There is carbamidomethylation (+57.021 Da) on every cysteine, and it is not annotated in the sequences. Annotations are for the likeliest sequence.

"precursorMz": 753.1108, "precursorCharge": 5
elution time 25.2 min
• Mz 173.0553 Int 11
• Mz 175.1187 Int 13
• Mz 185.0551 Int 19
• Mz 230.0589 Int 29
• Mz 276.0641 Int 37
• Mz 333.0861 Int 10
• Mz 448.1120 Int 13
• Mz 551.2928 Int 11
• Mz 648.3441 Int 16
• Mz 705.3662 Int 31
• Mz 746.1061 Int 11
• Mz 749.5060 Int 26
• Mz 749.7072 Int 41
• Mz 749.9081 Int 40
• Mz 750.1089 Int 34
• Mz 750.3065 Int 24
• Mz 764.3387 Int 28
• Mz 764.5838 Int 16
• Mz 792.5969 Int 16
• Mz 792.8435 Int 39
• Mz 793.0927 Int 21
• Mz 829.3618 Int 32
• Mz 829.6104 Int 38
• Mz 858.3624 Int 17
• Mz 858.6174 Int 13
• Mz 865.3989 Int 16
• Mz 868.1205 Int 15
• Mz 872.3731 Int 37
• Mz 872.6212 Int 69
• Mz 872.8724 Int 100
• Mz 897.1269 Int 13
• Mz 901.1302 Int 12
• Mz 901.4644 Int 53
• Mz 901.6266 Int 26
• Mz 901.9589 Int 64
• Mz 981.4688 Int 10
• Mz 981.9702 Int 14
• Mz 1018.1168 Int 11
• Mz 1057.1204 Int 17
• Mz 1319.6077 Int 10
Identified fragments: y1 = 175.1187, b2 = 276.0641, b3 = 333.0861, b4 = 448.1120, y4 = 551.2928, y5 = 648.3441, y6 = 705.3662, p-H2O(5+) = 749.5060, p-NH3(5+) = 749.7072, p-NH3(5+) isotope = 749.9081, p-NH3(5+) 2nd isotope = 750.1089, p-NH3(5+) 3rd isotope = 750.3065, y7 = 865.3989, y16(2+) = 981.4688, y16(2+) isotope = 981.9702, y25(3+) = 1018.1168, y11 = 1319.6077
Top candidate: CDGDFDCEDRTDEANCPTKRPEEVCGPTQFR
Reliability: 0.90
Modified residues: only the fixed ones; Molecular formula: C150H229N47O59S4; Precursor mass error: -1.9 ppm; Cleavages seen: 11 of 30; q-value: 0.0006; Stretches of unproven order: C1-D2, F5-D6, C7-N15, C16-R20, P21-V24, T28-F30

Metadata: Digestion enzyme: trypsin. Frag. method: HCD.